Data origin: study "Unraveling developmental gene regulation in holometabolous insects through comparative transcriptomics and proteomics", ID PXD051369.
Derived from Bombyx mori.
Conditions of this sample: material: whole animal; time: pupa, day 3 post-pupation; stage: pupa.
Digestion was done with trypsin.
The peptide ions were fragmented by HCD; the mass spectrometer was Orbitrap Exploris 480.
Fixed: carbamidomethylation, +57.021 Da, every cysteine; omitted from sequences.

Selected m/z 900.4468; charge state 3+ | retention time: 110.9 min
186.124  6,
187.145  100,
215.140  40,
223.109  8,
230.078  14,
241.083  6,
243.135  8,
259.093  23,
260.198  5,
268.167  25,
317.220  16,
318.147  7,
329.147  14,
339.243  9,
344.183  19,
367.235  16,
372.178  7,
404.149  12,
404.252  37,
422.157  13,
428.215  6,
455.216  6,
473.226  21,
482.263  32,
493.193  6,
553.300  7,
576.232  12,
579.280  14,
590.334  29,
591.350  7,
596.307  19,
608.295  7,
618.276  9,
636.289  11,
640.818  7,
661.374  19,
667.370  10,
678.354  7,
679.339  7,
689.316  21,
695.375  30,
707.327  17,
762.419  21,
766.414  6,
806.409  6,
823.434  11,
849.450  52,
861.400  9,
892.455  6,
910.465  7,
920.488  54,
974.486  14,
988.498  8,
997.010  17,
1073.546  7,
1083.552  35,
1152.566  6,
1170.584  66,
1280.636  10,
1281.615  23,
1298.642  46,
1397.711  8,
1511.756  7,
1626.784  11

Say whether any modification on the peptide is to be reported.
No, none.

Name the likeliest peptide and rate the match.
TIEEYAPGLVDNVQSYASTAWSGLK
Match confidence: 99%

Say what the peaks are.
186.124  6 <none>,
187.145  100 <a2>,
215.140  40 <b2>,
223.109  8 <none>,
230.078  14 <int DN>,
241.083  6 <int EE-H2O>,
243.135  8 <int IE>,
259.093  23 <int EE>,
260.198  5 <y2>,
268.167  25 <int PGL>,
317.220  16 <y3>,
318.147  7 <none>,
329.147  14 <int VDN>,
339.243  9 <none>,
344.183  19 <b3>,
367.235  16 <int PGLV>,
372.178  7 <int IEE>,
404.149  12 <int EEY-H2O>,
404.252  37 <y4>,
422.157  13 <int EEY>,
428.215  6 <int VDNV>,
455.216  6 <b4-H2O>,
473.226  21 <b4>,
482.263  32 <int PGLVD>,
493.193  6 <int EEYA>,
553.300  7 <none>,
576.232  12 <none>,
579.280  14 <none>,
590.334  29 <y5>,
591.350  7 <none>,
596.307  19 <int PGLVDN>,
608.295  7 <a5>,
618.276  9 <b5-H2O>,
636.289  11 <b5>,
640.818  7 <y12-H2O++>,
661.374  19 <y6>,
667.370  10 <none>,
678.354  7 <none>,
679.339  7 <none>,
689.316  21 <b6-H2O>,
695.375  30 <none>,
707.327  17 <b6>,
762.419  21 <y7>,
766.414  6 <none>,
806.409  6 <none>,
823.434  11 <none>,
849.450  52 <y8>,
861.400  9 <b8>,
892.455  6 <none>,
910.465  7 <none>,
920.488  54 <y9>,
974.486  14 <b9>,
988.498  8 <y19-NH3++>,
997.010  17 <y19++>,
1073.546  7 <b10>,
1083.552  35 <y10>,
1152.566  6 <y11-H2O>,
1170.584  66 <y11>,
1280.636  10 <y12-H2O>,
1281.615  23 <y12-NH3>,
1298.642  46 <y12>,
1397.711  8 <y13>,
1511.756  7 <y14>,
1626.784  11 <y15>

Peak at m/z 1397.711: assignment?
Peak m/z 1397.711 -> y13: the last 13 residues (VQSYASTAWSGLK), charge 1+.

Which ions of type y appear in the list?
y2, y3, y4, y5, y6, y7, y8, y9, y10, y11, y12, y13, y14, y15 and y19.